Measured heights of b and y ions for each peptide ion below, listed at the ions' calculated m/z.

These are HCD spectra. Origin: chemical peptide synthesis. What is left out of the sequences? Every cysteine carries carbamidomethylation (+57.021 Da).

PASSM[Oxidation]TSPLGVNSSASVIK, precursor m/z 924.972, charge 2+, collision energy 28
147.113 / 11.0 [y1]; 169.097 / 7.0 [b2]; 256.129 / 11.0 [b3]; 260.197 / 15.0 [y2]
343.161 / 8.0 [b4]; 359.265 / 7.0 [y3]; 446.297 / 11.0 [y4]; 490.197 / 11.0 [b5]
591.244 / 9.0 [b6]; 604.366 / 3.0 [y6]; 678.276 / 27.0 [b7]; 691.398 / 7.0 [y7]
797.411 / 5.0 [y16++]; 805.441 / 31.0 [y8]; 840.927 / 3.0 [y17++]; 876.446 / 3.0 [y18++]
888.413 / 16.0 [b9]; 904.510 / 8.0 [y9]; 945.435 / 6.0 [b10]; 961.531 / 35.0 [y10]
1044.503 / 15.0 [b11]; 1074.615 / 6.0 [y11]; 1158.546 / 5.0 [b12]; 1171.668 / 100.0 [y12]
1258.700 / 33.0 [y13]; 1359.748 / 17.0 [y14]; 1506.783 / 2.0 [y15]; 1589.748 / 2.0 [b17]

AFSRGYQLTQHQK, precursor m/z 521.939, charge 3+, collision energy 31
147.113 / 33.0 [y1]; 219.113 / 20.0 [b2]; 275.171 / 17.0 [y2]; 321.172 / 12.0 [y5++]
341.669 / 4.0 [b6++]; 377.714 / 9.0 [y6++]; 405.698 / 17.0 [b7++]; 412.230 / 34.0 [y3]
441.743 / 3.0 [y7++]; 462.246 / 9.0 [b4]; 512.764 / 27.0 [b9++]; 523.275 / 16.0 [y8++]
540.289 / 18.0 [y4]; 629.836 / 4.0 [y10++]; 641.337 / 70.0 [y5]; 645.323 / 11.0 [b11++]
673.352 / 100.0 [y11++]; 682.331 / 32.0 [b6]; 709.352 / 11.0 [b12++]; 746.886 / 45.0 [y12++]
754.421 / 41.0 [y6]; 810.389 / 72.0 [b7]; 923.473 / 12.0 [b8]; 1024.521 / 4.0 [b9]
1152.580 / 6.0 [b10]

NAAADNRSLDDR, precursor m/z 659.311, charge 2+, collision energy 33
175.119 / 47.0 [y1]; 186.087 / 13.0 [b2]; 257.124 / 7.0 [b3]; 290.146 / 100.0 [y2]
405.173 / 2.0 [y3]; 438.220 / 50.0 [y7++]; 495.734 / 2.0 [y8++]; 531.252 / 2.0 [y9++]
566.771 / 4.0 [y10++]; 572.255 / 2.0 [b11++]; 602.289 / 2.0 [y11++]; 605.289 / 5.0 [y5]
713.333 / 3.0 [b7]; 913.449 / 2.0 [b9]; 1028.476 / 76.0 [b10]; 1143.503 / 18.0 [b11]